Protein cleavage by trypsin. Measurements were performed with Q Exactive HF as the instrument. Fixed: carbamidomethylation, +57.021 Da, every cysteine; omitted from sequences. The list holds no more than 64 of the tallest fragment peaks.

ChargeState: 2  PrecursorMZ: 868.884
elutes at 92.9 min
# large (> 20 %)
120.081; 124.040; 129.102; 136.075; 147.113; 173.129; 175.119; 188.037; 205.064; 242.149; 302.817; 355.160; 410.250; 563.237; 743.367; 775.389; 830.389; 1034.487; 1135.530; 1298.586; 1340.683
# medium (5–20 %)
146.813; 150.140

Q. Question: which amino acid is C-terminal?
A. R = arginine.

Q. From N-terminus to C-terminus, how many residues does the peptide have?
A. Number of residues: 15.

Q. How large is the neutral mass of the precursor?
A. It is 1735.753 Da, since (m/z − 1.00728) × 2 gives that value.

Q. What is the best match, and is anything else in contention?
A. GM(ox)FSYTGFSPEQVDR (99%)

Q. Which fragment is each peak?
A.
F immonium: 120.081
Y immonium: 136.075
y_1: 175.119
b_2: 205.064
int. PEQ: 355.160
y_6: 743.367
y_7: 830.389
y_9: 1034.487
y_10: 1135.530
y_11: 1298.586

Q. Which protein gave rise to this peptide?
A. Aminotransferase (tyrB, B4EYI8, Proteus mirabilis), residues 347 to 361.